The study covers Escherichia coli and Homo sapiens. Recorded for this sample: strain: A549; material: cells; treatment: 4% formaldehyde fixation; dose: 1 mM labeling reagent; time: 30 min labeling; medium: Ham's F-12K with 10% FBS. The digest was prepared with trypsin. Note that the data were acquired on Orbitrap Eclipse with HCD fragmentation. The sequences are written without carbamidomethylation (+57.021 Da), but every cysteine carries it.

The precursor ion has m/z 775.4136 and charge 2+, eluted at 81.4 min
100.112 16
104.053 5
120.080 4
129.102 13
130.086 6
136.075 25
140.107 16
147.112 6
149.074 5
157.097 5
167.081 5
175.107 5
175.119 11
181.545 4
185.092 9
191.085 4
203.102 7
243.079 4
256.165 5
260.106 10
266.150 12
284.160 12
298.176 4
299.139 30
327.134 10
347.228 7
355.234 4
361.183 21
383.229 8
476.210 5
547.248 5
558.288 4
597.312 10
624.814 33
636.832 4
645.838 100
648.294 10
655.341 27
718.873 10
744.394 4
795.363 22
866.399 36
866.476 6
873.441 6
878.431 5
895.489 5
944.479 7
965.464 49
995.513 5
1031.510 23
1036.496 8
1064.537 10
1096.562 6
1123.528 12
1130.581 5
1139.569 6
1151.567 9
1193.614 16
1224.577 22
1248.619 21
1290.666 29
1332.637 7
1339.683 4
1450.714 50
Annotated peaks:
129.102: y1-H2O
130.086: y1-NH3
147.112: y1
298.176: b3
558.288: y5
655.341: y6
718.873: y13 2+
895.489: b8
1064.537: y9-H2O
1139.569: y10
1339.683: y12
Top candidate: LPSLGNK(+56.03)EPPGQEK (weak, 40%)